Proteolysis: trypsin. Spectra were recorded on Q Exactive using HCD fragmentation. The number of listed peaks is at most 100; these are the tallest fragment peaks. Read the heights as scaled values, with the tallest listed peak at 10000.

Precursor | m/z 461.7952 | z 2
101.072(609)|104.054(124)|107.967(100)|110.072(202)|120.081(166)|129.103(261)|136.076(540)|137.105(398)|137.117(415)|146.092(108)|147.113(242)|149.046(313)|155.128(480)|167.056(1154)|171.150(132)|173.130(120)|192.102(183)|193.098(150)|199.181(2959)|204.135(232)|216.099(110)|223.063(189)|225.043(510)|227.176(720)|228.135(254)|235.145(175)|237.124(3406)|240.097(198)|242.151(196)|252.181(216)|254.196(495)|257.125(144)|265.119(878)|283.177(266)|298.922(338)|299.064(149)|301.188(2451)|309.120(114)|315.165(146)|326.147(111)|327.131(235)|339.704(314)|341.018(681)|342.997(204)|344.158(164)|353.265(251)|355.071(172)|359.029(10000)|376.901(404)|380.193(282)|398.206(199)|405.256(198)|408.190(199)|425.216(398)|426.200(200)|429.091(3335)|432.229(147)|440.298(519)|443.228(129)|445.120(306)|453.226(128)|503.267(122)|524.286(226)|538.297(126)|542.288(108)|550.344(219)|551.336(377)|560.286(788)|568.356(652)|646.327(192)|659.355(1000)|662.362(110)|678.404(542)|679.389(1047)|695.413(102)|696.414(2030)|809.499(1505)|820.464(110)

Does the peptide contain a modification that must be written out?
Modified: yes (a heavy SILAC label on K8).

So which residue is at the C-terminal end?
That is lysine (K).

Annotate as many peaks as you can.
155.128 (y1), 254.196 (y2), 353.265 (y3), 440.298 (y4), 568.356 (y5), 696.414 (y6), 809.499 (y7), 405.256 (y7 2+), 227.176 (b2), 137.117 (y1-H2O), 550.344 (y5-H2O), 678.404 (y6-H2O), 679.389 (y6-NH3), 339.704 (y6-H2O 2+), 199.181 (a2), 315.165 (int(QSV)), 326.147 (int(QQS-H2O)), 344.158 (int(QQS)), 443.228 (int(QQSV)), 101.072 (Imm-Q)

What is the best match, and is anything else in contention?
ILQQSVVK(+8) (high, 99%)

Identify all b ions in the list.
b2.

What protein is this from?
Phosducin-like protein 3 (PDCL3, Q9H2J4), residues 39 to 46.

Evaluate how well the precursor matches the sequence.
Expected m/z 461.7942; deviation +2.1 ppm.

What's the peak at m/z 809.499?
The signal at m/z 809.499 is annotated y7: the last 7 residues (LQQSVVK), charge 1+.